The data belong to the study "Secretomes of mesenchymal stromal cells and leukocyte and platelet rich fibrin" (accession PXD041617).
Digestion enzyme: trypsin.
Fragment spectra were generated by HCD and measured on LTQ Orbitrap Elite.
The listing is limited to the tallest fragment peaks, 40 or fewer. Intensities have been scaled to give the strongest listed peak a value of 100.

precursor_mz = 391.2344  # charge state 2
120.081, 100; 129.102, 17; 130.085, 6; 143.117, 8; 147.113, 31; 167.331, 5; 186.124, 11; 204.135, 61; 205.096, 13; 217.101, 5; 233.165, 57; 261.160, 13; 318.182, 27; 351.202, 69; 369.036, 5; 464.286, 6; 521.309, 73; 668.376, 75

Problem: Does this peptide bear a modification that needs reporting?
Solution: Nope.

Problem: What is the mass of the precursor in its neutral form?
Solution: That works out to 780.454 Da: (m/z − 1.00728) × 2.

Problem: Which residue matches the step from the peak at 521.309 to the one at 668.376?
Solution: The peaks are 147.067 apart, matching phenylalanine (F) with residue mass 147.068.

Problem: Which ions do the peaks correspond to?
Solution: y1 +K at 147.11 | y2 +G at 204.14 | y3 +F at 351.20 | y4 +L at 464.29 | y5 +G at 521.31 | y6 +F at 668.38 | b2 +IF at 261.16 | b3 +G at 318.18 | y1-H2O at 129.10 | y1-NH3 at 130.09 | y2-H2O at 186.12 | a2 at 233.17 | int FG at 205.10 | immonium F at 120.08

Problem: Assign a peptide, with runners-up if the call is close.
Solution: IFGLFGK
Confidence in the match: confident

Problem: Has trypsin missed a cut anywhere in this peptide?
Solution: None.

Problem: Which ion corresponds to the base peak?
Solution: The annotation at m/z 120.081 is immonium F, which stands for the immonium ion of phenylalanine.

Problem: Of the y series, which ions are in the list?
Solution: y1, y2, y3, y4, y5 and y6.

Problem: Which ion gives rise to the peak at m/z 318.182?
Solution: Peak at m/z 318.182, assigned b3: the first 3 residues (IFG), charge 1+.